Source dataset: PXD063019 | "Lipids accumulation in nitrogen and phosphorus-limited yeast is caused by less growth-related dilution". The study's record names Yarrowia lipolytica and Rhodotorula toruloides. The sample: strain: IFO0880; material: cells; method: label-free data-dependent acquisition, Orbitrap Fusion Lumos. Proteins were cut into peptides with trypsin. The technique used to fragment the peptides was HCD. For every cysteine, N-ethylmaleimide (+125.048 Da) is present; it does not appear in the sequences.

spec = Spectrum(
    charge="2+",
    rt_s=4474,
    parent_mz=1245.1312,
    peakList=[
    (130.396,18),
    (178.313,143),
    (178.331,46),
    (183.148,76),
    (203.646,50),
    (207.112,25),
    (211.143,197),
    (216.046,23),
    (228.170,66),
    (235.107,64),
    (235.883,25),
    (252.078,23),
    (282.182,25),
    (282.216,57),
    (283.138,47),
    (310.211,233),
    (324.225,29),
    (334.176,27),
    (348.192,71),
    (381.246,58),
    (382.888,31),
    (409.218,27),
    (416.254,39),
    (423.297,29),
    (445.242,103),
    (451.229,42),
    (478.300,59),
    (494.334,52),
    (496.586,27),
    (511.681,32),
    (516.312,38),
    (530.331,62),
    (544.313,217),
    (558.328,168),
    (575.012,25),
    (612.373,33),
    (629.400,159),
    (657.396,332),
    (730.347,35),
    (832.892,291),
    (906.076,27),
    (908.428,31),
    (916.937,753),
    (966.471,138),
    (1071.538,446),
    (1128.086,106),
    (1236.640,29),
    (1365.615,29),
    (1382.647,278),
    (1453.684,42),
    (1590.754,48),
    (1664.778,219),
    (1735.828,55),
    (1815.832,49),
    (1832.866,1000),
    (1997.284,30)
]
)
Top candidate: AYLPLVPAPNAPGGQQNASSFAYR (prob. 0.90)
PTMs: none; Monoisotopic mass: 2488.2499 Da; Share of listed intensity explained: 82%; Bonds covered: 11 of 23; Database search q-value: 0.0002; Order not shown by the fragments: A1-Y2, P9-N10, P12-A18, S19-F21, A22-R24
Fragment ions:
| m/z | ion |
|---|---|
| 1832.866 | y18 |
| 916.937 | y18 2+ |
| 1071.538 | y21 2+ |
| 657.396 | b6 |
| 832.892 | y16 2+ |
| 1382.647 | y13 |
| 310.211 | internal PLV |
| 1664.778 | y16 |
| 211.143 | internal LP |
| 558.328 | b5 |
| 629.400 | a6 |
| 966.471 | y19 2+ |
| 1128.086 | y22 2+ |
| 445.242 | b4 |
| 183.148 | internal LP-CO |
| 348.192 | b3 |
| 235.107 | b2 |
| 530.331 | a5 |
| 478.300 | internal PLVPA |
| 381.246 | internal LVPA |
| 1735.828 | y17 |
| 1815.832 | y18-NH3 |
| 283.138 | internal APN |
| 1453.684 | y14 |
| 451.229 | internal PAPNA |
| 730.347 | y6 |
| 908.428 | y18-NH3 2+ |
| 423.297 | internal LPLV |
| 1365.615 | y13-NH3 |
| 409.218 | y3 |
| 207.112 | a2 |